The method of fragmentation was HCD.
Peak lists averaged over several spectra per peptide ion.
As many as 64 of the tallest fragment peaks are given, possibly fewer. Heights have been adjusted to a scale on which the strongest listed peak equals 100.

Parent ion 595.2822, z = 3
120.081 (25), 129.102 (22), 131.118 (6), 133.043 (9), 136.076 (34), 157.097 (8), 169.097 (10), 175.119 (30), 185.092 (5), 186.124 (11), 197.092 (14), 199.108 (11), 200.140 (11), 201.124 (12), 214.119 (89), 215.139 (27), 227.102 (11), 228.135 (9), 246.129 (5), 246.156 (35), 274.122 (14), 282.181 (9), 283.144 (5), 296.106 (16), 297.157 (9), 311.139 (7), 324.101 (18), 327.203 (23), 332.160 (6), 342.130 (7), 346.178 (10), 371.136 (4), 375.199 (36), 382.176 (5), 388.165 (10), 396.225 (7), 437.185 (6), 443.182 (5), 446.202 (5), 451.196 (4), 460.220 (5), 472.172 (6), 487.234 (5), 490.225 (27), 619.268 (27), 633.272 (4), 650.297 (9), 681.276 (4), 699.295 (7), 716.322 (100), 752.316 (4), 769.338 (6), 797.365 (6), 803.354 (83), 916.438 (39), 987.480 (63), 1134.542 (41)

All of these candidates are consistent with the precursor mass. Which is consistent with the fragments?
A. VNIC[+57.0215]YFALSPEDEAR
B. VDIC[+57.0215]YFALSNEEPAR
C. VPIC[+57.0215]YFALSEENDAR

A, peptide VNIC[+57.0215]YFALSPEDEAR.

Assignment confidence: 0.99
Annotation: immonium F = 120.081 | immonium C(cam) = 133.043 | immonium Y = 136.076 | int. SP-CO = 157.097 | y1 = 175.119 | int. SP = 185.092 | a2 = 186.124 | b2-NH3 = 197.092 | int. PE-CO = 199.108 | int. NI-CO = 200.140 | int. LS = 201.124 | b2 = 214.119 | int. PE = 227.102 | int. NI = 228.135 | int. IC[+57.0215]-CO = 246.129 | y2 = 246.156 | int. IC[+57.0215] = 274.122 | int. YF-CO = 283.144 | int. C[+57.0215]Y-CO = 296.106 | int. YF = 311.139 | int. C[+57.0215]Y = 324.101 | b3 = 327.203 | int. PED = 342.130 | y3 = 375.199 | int. YFA = 382.176 | int. NIC[+57.0215] = 388.165 | int. IC[+57.0215]Y = 437.185 | b4 = 487.234 | y4 = 490.225 | y5 = 619.268 | b5-NH3 = 633.272 | b5 = 650.297 | y6-NH3 = 699.295 | y6 = 716.322 | b6 = 797.365 | y7 = 803.354 | y8 = 916.438 | y9 = 987.480 | y10 = 1134.542